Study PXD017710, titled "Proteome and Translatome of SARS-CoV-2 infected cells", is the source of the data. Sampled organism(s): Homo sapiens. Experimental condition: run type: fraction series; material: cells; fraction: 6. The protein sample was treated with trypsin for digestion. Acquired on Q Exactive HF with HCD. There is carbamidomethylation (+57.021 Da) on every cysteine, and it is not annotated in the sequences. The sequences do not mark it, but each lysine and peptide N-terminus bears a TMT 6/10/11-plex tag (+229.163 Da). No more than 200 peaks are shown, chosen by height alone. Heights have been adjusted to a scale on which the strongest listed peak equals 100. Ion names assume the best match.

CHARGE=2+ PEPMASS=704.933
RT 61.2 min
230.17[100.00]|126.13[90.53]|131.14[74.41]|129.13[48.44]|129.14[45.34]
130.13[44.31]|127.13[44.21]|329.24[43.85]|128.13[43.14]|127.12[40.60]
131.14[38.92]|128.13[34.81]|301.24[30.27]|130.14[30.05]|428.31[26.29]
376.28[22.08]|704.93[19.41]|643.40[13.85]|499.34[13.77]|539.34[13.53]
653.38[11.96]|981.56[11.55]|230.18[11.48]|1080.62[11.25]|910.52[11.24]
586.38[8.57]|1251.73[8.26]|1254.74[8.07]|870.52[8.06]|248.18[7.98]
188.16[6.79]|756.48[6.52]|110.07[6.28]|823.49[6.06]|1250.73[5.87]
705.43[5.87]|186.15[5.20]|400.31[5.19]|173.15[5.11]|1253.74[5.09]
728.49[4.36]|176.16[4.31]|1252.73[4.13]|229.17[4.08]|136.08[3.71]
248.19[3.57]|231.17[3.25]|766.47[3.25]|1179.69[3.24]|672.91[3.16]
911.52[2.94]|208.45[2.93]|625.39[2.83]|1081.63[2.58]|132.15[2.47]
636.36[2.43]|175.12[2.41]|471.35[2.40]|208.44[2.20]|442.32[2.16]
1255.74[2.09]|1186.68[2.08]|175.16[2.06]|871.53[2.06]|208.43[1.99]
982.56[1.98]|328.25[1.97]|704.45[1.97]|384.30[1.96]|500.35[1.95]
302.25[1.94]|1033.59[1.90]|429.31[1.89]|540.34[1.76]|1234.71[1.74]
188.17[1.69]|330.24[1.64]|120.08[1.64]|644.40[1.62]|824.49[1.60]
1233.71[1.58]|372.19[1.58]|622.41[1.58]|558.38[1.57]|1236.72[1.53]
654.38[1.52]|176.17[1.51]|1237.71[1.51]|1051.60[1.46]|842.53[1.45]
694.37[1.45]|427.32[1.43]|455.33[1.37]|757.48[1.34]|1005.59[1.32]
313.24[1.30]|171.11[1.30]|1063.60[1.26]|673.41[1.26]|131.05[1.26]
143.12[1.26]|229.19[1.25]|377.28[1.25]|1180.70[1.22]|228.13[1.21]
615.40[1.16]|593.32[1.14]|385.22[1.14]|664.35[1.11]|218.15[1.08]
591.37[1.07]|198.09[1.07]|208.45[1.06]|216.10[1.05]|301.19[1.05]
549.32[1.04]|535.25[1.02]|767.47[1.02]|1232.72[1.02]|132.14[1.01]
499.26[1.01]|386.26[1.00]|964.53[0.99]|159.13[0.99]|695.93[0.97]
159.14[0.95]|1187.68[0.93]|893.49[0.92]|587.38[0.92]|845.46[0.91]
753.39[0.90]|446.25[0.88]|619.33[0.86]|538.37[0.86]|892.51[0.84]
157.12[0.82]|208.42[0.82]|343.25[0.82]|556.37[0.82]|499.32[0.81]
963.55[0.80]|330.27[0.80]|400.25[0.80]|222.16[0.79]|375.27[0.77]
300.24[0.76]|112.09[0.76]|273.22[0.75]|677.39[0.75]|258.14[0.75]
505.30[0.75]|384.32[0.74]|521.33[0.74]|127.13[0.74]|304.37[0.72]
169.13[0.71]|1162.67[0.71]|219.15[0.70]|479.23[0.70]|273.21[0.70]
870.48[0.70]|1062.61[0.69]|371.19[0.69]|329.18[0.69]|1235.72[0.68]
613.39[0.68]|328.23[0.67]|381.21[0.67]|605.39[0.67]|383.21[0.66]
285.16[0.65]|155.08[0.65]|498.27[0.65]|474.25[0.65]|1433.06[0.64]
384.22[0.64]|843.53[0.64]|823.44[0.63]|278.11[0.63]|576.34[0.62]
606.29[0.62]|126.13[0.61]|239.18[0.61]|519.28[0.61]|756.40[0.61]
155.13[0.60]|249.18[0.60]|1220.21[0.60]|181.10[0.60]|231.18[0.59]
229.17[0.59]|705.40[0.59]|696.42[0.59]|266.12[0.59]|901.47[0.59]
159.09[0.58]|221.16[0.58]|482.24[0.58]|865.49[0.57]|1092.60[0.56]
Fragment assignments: y1 (376.28); y2 (539.34); y3 (653.38); y4 (766.47); y5 (823.49); y6 (910.52); y7 (981.56); y8 (1080.62); b1 (329.24); b2 (428.31); b3 (499.34); b4 (586.38); b5 (643.40); b6 (756.48); b7 (870.52); b8 (1033.59); y2-18 (521.33); y3-17 (636.36); y6-18 (892.51); y6-17 (893.49); y7-18 (963.55); y7-17 (964.53); y8-18 (1062.61); y8-17 (1063.60); b5-18 (625.39); a1 (301.24); a2 (400.31); a3 (471.35); a4 (558.38); a5 (615.40); a6 (728.49); a7 (842.53); a8 (1005.59); precursor-18(2+) (695.93); precursor(2+) (704.93); int(VA-28) (143.12); int(VA) (171.11); int(ASG-18) (198.09); int(ASG) (216.10); int(LN) (228.13); int(VAS) (258.14); int(NY) (278.11); int(GLN) (285.16); int(ASGL) (329.18); int(SGLN) (372.19); Y immonium (136.08); intact tag (230.17); reporter (126.13); reporter (126.13); reporter (127.12); reporter (127.13); reporter (127.13); reporter (128.13); reporter (128.13); reporter (129.13); reporter (129.14); reporter (130.13); reporter (130.14); reporter (131.14); reporter (131.14); reporter iso1 (132.14); reporter iso1 (132.15); intact tag iso1 (231.17); a1 iso1 (302.25); b1 iso1 (330.24); y1 iso1 (377.28); b2 iso1 (429.31); b3 iso1 (500.35); y2 iso1 (540.34); b4 iso1 (587.38); b5 iso1 (644.40); y3 iso1 (654.38); precursor(2+) iso1 (705.43); b6 iso1 (757.48); y4 iso1 (767.47); y5 iso1 (824.49); a7 iso1 (843.53); b7 iso1 (871.53); y6 iso1 (911.52); y7 iso1 (982.56); y8 iso1 (1081.63)
Proposed sequence: VVASGLNYK (prob. 0.99)
PTMs: only the fixed ones; Formula: C59[13C]8H111N13[15N]2O17; Matched intensity: 83%; Cleavages seen: 8 of 8; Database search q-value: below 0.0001; Order taken from the database: none